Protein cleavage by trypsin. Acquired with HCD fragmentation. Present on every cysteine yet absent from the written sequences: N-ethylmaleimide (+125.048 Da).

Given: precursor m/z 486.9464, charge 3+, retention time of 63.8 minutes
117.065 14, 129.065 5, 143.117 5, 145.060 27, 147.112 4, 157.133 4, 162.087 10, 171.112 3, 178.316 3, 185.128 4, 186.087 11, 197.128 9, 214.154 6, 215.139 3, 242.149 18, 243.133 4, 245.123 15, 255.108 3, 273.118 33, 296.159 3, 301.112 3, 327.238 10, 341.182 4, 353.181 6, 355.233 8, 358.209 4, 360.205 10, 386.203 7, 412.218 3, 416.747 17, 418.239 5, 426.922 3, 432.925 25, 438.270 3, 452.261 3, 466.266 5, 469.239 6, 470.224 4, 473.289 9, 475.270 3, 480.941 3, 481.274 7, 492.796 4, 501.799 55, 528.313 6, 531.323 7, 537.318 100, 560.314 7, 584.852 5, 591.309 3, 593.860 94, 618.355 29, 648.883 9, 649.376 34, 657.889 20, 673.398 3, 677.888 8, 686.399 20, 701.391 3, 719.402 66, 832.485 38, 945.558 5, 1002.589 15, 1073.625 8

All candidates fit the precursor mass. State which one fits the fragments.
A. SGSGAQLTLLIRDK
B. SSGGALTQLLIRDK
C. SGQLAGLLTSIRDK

Option C: SGQLAGLLTSIRDK.

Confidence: 99%
Ions assigned:
y1 +K 147.112
y3 +RD 418.239
y4 +I 531.323
y5 +S 618.355
y6 +T 719.402
y6²⁺ 360.205
y7 +L 832.485
y7²⁺ 416.747
y8²⁺ +L 473.289
y9 +G 1002.589
y9²⁺ 501.799
y10 +A 1073.625
y10²⁺ 537.318
y11²⁺ +L 593.860
y12²⁺ +Q 657.889
y13²⁺ +G 686.399
b2 +SG 145.060
b3 +Q 273.118
b4 +L 386.203
y6-H2O 701.391
y9-H2O²⁺ 492.796
y10-H2O²⁺ 528.313
y11-H2O²⁺ 584.852
y12-H2O²⁺ 648.883
y12-NH3²⁺ 649.376
y13-NH3²⁺ 677.888
b3-H2O 255.108
a2 117.065
a3 245.123
a4 358.209
prec-H2O³⁺ 480.941
prec-NH3³⁺ 481.274
AG internal 129.065
GL-CO internal 143.117
LA-CO internal 157.133
GL internal 171.112
LA internal 185.128
GQ internal 186.087
LT-H2O internal 197.128
QL-CO internal 214.154
LT internal 215.139
QL internal 242.149
LAGL internal 355.233